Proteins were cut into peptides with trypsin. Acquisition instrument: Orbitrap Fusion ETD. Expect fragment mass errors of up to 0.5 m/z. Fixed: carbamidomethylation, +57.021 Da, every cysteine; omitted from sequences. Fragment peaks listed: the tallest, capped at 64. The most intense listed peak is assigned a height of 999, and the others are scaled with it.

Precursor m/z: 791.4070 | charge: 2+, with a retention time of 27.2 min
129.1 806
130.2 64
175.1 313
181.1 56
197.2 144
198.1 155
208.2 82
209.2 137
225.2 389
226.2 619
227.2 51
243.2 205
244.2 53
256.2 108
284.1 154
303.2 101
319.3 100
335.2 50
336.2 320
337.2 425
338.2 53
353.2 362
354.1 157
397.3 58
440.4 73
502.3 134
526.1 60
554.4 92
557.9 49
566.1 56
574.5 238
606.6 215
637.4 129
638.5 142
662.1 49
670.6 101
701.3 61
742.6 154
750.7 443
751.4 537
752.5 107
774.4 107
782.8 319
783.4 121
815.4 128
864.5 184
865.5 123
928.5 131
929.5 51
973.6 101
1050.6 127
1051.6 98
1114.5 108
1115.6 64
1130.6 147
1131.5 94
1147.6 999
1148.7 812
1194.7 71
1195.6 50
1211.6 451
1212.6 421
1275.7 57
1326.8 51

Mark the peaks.
ion	m/z
b2-NH3	226.2
y9	1211.6
y9 13C	1212.6
b2-H2O	225.2
b3-H2O	353.2
precursor-H2O^2	782.8
y1	175.1
y9^2	606.6
b2	243.2
b7-NH3	864.5
y7	928.5
b5-NH3	637.4
y6	815.4
b7-NH3 13C	865.5
y8	1114.5
y2	303.2
y10^2	670.6
y4	554.4
y9-NH3	1194.7
y8 13C	1115.6
y5	701.3
y7 13C	929.5
y9-NH3 13C	1195.6
y8^2	557.9

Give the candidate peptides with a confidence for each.
QNKPWLNM(ox)NHKR (99%)

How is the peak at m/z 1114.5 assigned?
You are looking at y8 at m/z 1114.5, which corresponds to the last 8 residues (WLNMNHKR), charge 1+.